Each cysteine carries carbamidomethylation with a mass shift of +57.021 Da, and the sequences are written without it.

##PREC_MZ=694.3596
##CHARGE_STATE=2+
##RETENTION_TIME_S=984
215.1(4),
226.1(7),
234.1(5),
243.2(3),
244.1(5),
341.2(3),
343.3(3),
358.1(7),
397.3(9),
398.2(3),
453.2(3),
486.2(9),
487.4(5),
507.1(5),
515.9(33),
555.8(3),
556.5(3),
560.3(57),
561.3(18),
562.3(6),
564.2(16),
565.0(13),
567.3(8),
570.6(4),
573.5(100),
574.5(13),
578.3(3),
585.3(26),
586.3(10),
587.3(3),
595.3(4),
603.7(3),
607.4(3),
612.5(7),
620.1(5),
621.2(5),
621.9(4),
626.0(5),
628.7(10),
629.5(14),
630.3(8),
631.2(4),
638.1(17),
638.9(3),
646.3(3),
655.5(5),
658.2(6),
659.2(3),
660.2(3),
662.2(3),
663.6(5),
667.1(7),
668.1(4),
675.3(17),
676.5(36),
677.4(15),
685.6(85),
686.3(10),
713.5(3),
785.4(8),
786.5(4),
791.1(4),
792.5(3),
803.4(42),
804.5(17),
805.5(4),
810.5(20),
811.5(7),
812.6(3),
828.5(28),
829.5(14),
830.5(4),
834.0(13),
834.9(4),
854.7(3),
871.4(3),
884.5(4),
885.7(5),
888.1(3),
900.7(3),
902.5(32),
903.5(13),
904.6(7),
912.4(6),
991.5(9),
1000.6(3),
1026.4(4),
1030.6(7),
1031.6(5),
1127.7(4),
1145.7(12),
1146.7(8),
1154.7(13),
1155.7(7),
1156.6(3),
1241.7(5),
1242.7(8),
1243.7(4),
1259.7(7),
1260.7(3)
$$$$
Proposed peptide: IEDKVKDYYSK (confident)
Modifications: none
Calculated mass: 1386.7031 Da
Bonds covered: 10 of 10
Protein match: Uncharacterized lipoprotein YcdA (ycdA, O34538)
Neutral mass: 1386.705 Da
Annotated peaks:
* 234.1 = y2
* 243.2 = b2
* 358.1 = b3
* 397.3 = y3
* 398.2 = y3 iso1
* 486.2 = b4
* 515.9 = y8++
* 560.3 = y4
* 561.3 = y4 iso1
* 567.3 = b5-H2O
* 573.5 = y9++
* 585.3 = b5
* 586.3 = b5 iso1
* 638.1 = y10++
* 675.3 = y5
* 685.6 = parent-H2O++
* 713.5 = b6
* 785.4 = y6-H2O
* 803.4 = y6
* 804.5 = y6 iso1
* 810.5 = b7-H2O
* 828.5 = b7
* 829.5 = b7 iso1
* 884.5 = y7-H2O
* 902.5 = y7
* 903.5 = y7 iso1
* 991.5 = b8
* 1030.6 = y8
* 1031.6 = y8 iso1
* 1127.7 = y9-H2O
* 1145.7 = y9
* 1146.7 = y9 iso1
* 1154.7 = b9
* 1155.7 = b9 iso1
* 1241.7 = b10

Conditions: The sample derives from Bacillus subtilis subsp. subtilis str. 168. Recorded for this sample: strain: 168 trp+; material: cells (intracellular proteins); extract: Arg-C digest; method: LTQ Orbitrap Elite, CID. Note that fragmentation was by CID. Fragment tolerance: 0.5 m/z.